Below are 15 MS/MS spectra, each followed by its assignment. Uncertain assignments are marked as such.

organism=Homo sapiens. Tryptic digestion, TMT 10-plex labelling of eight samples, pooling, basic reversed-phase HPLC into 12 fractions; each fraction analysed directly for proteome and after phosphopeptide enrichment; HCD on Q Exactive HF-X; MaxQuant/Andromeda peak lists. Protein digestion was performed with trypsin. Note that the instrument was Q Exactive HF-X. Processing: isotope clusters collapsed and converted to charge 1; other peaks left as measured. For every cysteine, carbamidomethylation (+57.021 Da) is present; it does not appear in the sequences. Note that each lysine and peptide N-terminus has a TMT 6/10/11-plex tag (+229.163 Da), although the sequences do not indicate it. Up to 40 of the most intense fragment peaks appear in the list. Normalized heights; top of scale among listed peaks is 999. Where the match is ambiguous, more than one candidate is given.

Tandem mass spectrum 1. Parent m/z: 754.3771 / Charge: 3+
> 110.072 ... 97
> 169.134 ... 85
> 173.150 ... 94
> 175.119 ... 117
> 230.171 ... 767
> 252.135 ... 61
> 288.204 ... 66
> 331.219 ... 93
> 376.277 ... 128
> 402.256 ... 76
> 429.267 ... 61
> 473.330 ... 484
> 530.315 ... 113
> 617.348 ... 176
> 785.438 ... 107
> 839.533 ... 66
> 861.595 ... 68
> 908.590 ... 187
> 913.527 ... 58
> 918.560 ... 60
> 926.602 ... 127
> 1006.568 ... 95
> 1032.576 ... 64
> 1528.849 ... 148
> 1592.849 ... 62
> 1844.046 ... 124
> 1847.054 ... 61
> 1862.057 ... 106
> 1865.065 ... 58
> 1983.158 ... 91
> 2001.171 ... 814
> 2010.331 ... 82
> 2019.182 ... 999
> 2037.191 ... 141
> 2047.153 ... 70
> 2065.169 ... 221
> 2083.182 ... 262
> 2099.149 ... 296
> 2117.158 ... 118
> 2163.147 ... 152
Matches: {"TAQSPAM(ox)VGS(ph)PIRS(ph)PK": "99%"}
Mods: oxidation on M7, phosphorylation on S10 and phosphorylation on S14 | Theoretical neutral mass: 2260.1094 Da | Explained intensity: 32%
Labelled peaks:
230.171  tag ion
331.219  b1
376.277  y1
402.256  b2
473.330  y2
530.315  b3
617.348  b4
785.438  b6
908.590  y6-98
1006.568  y6

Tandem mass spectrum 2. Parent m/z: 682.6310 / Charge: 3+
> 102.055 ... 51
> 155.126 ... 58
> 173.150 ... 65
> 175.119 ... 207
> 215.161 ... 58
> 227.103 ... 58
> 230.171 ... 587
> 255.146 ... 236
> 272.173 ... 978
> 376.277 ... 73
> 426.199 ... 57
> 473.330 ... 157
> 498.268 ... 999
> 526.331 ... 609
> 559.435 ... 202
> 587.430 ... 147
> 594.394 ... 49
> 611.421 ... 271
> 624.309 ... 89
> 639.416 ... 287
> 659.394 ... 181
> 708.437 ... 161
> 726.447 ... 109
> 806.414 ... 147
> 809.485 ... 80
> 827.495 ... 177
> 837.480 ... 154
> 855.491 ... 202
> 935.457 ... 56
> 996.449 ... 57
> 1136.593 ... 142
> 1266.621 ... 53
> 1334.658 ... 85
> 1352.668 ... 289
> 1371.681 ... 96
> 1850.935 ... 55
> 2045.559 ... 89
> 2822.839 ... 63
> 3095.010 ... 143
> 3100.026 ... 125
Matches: {"RAS(ph)ISEPS(ph)DTDPEPR": "70%", "RAS(ph)ISEPSDT(ph)DPEPR": "30%"}
The doubt is over which residue is modified.
Labelled peaks under the best match:
102.055  imm E
175.119  y1
227.103  int(EP)
230.171  tag ion
255.146  y2-17
272.173  y2
498.268  y4
526.331  b3-98
624.309  b3
639.416  b4-98
726.447  b5-98
806.414  b5-18
855.491  b6-98
935.457  b6-18

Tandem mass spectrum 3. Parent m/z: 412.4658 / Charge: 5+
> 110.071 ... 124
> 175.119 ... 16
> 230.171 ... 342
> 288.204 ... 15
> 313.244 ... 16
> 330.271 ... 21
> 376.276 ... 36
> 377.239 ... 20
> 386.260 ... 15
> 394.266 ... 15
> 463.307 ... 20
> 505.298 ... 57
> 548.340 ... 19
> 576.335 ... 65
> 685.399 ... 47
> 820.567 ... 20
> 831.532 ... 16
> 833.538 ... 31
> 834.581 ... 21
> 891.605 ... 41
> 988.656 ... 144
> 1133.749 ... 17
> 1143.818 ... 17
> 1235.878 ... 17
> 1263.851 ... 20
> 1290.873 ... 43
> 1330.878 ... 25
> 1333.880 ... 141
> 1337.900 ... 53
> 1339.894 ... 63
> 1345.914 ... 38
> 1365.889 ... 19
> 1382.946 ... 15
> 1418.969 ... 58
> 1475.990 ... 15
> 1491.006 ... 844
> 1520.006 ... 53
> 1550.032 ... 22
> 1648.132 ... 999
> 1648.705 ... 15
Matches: {"FQAHKPAKSK": "99%"}
Mods: only the fixed ones | Theoretical neutral mass: 2057.2921 Da | Explained intensity: 26%
Labelled peaks:
110.071  imm H
230.171  tag ion
376.276  y1
377.239  b1
463.307  y2
505.298  b2
548.340  a3
576.335  b3
820.567  y3
891.605  y4
988.656  y5
1345.914  y6

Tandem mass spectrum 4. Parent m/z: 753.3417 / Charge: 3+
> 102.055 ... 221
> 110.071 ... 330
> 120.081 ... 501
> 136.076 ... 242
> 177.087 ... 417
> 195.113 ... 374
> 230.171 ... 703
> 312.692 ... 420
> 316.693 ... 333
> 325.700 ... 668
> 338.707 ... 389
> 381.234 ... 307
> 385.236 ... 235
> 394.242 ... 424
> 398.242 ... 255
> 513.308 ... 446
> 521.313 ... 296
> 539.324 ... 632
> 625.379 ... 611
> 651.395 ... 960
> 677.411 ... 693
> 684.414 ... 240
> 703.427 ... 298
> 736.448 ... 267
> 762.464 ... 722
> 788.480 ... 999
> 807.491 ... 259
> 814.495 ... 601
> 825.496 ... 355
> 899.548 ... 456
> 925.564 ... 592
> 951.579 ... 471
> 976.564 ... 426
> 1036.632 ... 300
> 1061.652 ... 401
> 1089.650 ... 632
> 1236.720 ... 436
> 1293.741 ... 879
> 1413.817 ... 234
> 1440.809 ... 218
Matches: {"KCQTLFGFDS(ph)DDESA": "85%"}
Mods: phosphorylation on S10 | Theoretical neutral mass: 2257.0016 Da | Explained intensity: 27%
Labelled peaks:
102.055  imm E
120.081  imm F
177.087  y2
230.171  tag ion
976.564  b4
1061.652  a5
1089.650  b5
1236.720  b6
1293.741  b7
1440.809  b8

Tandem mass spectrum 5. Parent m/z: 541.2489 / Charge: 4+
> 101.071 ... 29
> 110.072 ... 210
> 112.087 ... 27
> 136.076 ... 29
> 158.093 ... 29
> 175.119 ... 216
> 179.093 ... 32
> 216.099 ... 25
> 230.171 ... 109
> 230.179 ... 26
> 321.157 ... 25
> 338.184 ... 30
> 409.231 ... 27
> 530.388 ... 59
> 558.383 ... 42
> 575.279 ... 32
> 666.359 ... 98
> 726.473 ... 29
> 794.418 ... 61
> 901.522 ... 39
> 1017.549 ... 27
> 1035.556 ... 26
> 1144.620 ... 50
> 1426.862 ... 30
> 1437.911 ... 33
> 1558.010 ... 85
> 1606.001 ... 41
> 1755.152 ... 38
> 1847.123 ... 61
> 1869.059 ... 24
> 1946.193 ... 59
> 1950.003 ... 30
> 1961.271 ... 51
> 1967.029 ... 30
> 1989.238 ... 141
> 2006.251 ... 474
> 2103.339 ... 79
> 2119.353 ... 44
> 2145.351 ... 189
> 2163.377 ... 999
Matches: {"RSSLSS(ph)HS(ph)HQSQIYR": "20%", "RSSLS(ph)SHS(ph)HQSQIYR": "15%", "RS(ph)SLSSHS(ph)HQSQIYR": "10%", "RSSLS(ph)S(ph)HSHQSQIYR": "10%"}
The doubt is over which residue is modified.
Labelled peaks under the best match:
101.071  imm Q
110.072  imm H
112.087  imm R-17
136.076  imm Y
158.093  y1-17
175.119  y1
230.171  tag ion
321.157  y2-17
338.184  y2
666.359  y5
794.418  y6

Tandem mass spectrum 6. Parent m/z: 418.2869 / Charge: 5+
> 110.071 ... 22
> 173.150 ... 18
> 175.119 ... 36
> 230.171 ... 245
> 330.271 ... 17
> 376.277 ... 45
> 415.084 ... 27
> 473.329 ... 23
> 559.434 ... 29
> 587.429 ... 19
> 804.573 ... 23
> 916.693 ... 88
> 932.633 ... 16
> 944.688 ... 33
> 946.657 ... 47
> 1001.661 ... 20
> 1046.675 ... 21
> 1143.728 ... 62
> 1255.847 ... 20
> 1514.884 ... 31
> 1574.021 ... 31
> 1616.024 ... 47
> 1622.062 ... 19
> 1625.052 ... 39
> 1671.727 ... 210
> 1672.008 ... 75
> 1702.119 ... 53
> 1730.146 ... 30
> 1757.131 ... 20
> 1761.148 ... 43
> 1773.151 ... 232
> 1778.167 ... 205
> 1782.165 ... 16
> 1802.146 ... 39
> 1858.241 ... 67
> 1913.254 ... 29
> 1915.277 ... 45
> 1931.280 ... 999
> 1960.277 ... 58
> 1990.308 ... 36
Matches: {"KKPNQAKK": "90%"}
Mods: only the fixed ones | Theoretical neutral mass: 2086.3965 Da | Explained intensity: 19%
Labelled peaks:
230.171  tag ion
376.277  y1
559.434  a1
587.429  b1
804.573  y3
916.693  a2
932.633  y4
944.688  b2
1046.675  y5
1143.728  y6

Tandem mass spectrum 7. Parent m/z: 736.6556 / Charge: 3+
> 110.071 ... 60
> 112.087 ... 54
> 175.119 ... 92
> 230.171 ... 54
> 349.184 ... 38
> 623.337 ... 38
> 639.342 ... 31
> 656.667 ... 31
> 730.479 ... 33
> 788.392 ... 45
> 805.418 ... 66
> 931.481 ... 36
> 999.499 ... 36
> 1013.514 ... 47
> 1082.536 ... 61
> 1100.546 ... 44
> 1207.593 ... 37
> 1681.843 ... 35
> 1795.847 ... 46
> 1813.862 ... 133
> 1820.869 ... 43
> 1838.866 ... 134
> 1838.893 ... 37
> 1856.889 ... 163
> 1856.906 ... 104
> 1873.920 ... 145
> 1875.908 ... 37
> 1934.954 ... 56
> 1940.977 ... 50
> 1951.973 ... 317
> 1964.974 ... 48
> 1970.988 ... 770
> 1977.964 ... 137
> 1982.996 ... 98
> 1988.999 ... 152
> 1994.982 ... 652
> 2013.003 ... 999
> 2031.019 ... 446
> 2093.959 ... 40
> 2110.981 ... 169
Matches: {"GGSGYHS(ph)RS(ph)PARQESSR": "65%", "GGSGYHS(ph)RSPARQESS(ph)R": "10%", "GGSGYHS(ph)RSPARQES(ph)SR": "5%"}
The doubt is over which residue is modified.
Labelled peaks under the best match:
110.071  imm H
112.087  imm R-17
175.119  y1
230.171  tag ion
349.184  y3
788.392  b6
999.499  y9-98
1013.514  b8-98

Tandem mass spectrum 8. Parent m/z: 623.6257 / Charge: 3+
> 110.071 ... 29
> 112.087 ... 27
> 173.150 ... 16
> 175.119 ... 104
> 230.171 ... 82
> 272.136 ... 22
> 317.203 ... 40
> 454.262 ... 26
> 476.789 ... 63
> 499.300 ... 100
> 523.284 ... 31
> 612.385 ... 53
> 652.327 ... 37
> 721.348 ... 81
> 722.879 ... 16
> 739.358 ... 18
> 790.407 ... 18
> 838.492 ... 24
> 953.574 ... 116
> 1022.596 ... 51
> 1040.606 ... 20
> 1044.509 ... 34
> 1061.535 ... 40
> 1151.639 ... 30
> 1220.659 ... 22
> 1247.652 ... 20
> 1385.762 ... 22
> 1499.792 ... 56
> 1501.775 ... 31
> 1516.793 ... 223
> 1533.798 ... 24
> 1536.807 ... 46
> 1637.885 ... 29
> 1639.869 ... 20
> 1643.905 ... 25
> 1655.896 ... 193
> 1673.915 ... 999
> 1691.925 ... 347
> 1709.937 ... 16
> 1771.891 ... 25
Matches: {"SHS(ph)ES(ph)PSRLPINR": "95%"}
Mods: phosphorylation on S3 and phosphorylation on S5 | Theoretical neutral mass: 1867.8546 Da | Explained intensity: 20%
Labelled peaks:
110.071  imm H
112.087  imm R-17
175.119  y1
230.171  tag ion
272.136  y2-17
317.203  b1
454.262  b2
476.789  y8^2
499.300  y4
523.284  b3-98
612.385  y5
652.327  b4-98
838.492  y7-17

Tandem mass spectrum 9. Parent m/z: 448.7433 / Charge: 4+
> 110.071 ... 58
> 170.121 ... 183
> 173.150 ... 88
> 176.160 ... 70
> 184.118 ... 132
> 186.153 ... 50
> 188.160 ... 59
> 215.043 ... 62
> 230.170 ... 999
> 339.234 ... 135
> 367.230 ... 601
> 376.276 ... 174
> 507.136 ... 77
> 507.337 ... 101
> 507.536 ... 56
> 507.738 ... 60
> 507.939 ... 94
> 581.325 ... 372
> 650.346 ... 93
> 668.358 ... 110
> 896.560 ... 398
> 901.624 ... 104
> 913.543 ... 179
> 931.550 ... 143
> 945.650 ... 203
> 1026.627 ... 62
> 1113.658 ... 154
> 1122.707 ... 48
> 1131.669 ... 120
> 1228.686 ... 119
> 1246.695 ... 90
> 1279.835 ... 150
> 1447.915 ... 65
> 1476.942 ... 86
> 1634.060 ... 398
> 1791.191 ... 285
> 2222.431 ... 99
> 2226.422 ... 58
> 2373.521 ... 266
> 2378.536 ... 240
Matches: {"HVDSLSQRS(ph)PK": "55%", "HVDSLS(ph)QRSPK": "40%"}
The doubt is over which residue is modified.
Labelled peaks under the best match:
110.071  imm H
184.118  b1^2
230.170  tag ion
339.234  a1
367.230  b1
376.276  y1
581.325  b3
650.346  b4-18
668.358  b4
913.543  y6-98
1026.627  y7-98
1113.658  y8-98
1228.686  y9-98

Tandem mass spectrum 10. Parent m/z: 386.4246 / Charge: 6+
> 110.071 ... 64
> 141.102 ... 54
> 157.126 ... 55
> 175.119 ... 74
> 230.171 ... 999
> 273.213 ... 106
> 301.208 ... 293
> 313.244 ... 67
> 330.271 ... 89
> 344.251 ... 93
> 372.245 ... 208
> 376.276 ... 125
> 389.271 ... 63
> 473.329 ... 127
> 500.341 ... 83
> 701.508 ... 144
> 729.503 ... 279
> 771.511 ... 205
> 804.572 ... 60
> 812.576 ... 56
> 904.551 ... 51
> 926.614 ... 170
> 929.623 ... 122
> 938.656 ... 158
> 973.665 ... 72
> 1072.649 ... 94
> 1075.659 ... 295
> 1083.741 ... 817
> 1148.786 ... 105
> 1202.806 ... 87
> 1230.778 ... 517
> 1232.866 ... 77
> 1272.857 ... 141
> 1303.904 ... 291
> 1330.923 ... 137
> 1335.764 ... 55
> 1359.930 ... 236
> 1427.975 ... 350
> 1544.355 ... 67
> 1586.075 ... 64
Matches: {"AAARLPLKLPTLHPK": "55%"}
Labelled peaks:
110.071  imm H
230.171  tag ion
273.213  a1
301.208  b1
344.251  a2
372.245  b2
376.276  y1
473.329  y2
904.551  y6-17

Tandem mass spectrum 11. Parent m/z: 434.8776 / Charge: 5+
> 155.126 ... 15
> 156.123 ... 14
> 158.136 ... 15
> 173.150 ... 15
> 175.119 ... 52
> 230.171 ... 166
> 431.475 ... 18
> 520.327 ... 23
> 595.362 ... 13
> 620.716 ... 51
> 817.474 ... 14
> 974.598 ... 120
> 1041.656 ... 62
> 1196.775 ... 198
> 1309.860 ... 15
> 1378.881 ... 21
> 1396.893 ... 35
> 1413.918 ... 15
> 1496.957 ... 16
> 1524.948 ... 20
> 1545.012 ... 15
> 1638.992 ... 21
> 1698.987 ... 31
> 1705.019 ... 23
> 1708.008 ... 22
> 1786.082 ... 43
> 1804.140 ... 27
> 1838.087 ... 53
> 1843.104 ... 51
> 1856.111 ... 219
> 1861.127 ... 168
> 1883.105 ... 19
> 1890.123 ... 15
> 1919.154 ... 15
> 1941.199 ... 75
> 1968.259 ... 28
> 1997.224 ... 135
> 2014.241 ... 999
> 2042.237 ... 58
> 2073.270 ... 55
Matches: {"HKLYQFLHLRK": "40%"}
Labelled peaks:
230.171  tag ion
431.475  parent-17^5
1638.992  b9
1804.140  y10

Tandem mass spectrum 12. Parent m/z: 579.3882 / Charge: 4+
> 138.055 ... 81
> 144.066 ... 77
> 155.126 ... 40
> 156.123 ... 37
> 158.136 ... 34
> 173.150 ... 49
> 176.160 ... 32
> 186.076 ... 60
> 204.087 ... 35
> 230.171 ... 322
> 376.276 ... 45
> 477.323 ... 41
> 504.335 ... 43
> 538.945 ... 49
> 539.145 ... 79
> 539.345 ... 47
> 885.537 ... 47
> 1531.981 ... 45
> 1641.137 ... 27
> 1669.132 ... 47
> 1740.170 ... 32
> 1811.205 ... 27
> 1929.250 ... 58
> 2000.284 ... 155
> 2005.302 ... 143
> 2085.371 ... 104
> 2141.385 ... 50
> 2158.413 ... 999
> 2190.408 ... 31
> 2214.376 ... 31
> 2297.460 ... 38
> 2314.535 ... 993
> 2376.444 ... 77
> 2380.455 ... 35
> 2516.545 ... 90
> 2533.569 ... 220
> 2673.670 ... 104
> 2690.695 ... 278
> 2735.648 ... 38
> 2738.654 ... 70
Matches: not identified

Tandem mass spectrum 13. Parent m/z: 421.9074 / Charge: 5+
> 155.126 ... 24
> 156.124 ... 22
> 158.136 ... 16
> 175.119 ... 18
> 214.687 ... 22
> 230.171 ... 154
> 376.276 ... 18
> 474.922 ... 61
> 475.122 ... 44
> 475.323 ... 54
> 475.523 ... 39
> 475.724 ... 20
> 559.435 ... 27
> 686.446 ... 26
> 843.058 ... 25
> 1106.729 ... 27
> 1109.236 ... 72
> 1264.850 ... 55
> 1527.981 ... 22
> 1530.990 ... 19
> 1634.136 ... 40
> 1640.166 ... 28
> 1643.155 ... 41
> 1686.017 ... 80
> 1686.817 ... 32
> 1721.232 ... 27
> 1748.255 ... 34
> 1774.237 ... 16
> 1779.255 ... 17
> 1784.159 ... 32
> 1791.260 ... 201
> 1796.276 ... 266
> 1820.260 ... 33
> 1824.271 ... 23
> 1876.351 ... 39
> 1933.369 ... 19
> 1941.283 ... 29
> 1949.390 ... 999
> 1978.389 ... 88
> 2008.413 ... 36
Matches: no peptide assigned

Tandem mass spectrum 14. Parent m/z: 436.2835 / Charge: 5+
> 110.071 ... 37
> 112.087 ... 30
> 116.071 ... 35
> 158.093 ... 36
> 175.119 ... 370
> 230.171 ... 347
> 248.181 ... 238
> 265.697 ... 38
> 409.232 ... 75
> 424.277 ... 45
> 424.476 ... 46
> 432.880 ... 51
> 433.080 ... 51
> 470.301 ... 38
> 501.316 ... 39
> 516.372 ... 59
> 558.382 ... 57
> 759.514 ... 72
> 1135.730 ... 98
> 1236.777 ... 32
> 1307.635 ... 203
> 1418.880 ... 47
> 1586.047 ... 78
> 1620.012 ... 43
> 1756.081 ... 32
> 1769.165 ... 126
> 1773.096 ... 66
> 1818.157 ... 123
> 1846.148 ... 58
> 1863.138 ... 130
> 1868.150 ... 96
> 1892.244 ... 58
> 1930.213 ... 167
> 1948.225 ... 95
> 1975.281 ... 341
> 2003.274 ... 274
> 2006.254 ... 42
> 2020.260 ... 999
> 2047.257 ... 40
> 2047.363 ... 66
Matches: no confident match

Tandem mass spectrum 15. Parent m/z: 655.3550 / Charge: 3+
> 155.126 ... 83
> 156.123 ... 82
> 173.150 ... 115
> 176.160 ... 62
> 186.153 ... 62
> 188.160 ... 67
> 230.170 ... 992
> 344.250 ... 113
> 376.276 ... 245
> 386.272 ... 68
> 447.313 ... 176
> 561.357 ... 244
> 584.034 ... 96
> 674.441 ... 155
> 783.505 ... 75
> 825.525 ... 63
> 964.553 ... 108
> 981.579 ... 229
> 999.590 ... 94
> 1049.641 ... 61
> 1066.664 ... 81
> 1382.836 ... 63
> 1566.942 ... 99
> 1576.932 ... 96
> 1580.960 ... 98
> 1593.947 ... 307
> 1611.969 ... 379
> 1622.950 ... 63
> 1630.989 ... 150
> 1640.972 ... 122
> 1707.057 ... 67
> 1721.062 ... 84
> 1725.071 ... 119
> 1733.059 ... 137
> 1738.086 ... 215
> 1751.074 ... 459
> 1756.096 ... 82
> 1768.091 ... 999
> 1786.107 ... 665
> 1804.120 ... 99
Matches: {"RLS(ph)TRS(ph)SILNAK": "25%", "RLSTRS(ph)S(ph)ILNAK": "20%", "RLS(ph)TRSS(ph)ILNAK": "15%", "RLST(ph)RS(ph)SILNAK": "15%"}
The doubt is over which residue is modified.
Labelled peaks under the best match:
230.170  tag ion
376.276  y1
386.272  b1
447.313  y2
561.357  y3
674.441  y4
825.525  b5-98